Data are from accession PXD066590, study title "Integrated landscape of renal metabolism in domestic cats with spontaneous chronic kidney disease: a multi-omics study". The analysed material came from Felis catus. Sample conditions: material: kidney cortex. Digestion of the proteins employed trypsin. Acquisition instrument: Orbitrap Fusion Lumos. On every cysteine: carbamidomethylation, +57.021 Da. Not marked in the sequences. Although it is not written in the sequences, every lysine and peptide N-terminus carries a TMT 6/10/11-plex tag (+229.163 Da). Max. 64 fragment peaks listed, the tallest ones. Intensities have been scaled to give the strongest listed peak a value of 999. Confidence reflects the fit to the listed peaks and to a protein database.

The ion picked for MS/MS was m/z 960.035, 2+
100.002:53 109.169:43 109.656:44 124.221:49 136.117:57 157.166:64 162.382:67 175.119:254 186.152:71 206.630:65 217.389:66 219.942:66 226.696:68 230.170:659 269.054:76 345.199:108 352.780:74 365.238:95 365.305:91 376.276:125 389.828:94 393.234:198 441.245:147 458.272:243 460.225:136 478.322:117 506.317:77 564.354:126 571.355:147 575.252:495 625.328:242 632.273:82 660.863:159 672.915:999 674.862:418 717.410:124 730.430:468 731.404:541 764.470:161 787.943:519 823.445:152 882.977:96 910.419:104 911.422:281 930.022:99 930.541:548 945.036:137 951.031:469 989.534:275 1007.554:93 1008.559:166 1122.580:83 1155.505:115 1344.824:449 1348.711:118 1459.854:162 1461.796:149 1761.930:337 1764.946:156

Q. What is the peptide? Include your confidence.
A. DDN[+0.9840]GKPYVLPSVR (very strong, 99%)

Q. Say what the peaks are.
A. 175.119 is y1+, 230.170 is cleaved tag, 345.199 is b1+, 441.245 is y4-NH3+, 458.272 is y4+, 460.225 is b2+, 571.355 is y5+, 575.252 is b3+, 625.328 is b7++, 632.273 is b4+, 672.915 is y10++, 674.862 is b8++, 730.430 is y11++, 731.404 is b9++, 787.943 is y12++, 823.445 is b11++, 930.541 is y8+, 951.031 is parent-H2O++, 989.534 is b5+, 1344.824 is y10+, 1348.711 is b8+, 1459.854 is y11+, 1461.796 is b9+